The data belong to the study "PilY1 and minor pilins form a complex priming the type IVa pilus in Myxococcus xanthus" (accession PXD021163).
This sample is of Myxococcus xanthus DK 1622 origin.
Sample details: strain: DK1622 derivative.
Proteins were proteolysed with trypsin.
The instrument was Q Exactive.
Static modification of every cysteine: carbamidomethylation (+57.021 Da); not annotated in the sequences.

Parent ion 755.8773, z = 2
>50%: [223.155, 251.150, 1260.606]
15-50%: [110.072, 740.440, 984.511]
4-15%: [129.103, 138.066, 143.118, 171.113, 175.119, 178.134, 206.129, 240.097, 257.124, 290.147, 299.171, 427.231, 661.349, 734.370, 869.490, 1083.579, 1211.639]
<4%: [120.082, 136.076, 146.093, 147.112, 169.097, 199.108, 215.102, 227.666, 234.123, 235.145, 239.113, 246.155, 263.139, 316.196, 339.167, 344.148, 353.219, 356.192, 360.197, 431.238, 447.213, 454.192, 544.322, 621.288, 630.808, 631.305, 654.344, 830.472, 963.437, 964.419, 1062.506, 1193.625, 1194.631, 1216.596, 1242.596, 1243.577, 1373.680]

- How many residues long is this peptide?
  Residue count: 13.

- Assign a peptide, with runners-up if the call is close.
  HIPTVNDITTEDR (firm, 99%)

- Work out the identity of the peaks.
  110.07 = immonium H, 175.12 = y_1, 199.11 = internal PT, 223.16 = a_2, 251.15 = b_2, 290.15 = y_2, 431.24 = b_4-H2O, 621.29 = y_5, 630.81 = y_11++, 631.31 = y_11++ M+1, 734.37 = y_6, 963.44 = y_8, 1062.51 = y_9, 1242.60 = y_11-H2O, 1243.58 = y_11-NH3, 1260.61 = y_11, 1373.68 = y_12
Likely co-fragmented peptide: AVQQVDEPVLANAR/2 at m/z 755.41, with 171.11 = b_2, 246.16 = y_2, 299.17 = b_3, 360.20 = y_3, 427.23 = b_4, 544.32 = y_5, 740.44 = y_7, 984.51 = y_9, 1083.58 = y_10, 1211.64 = y_11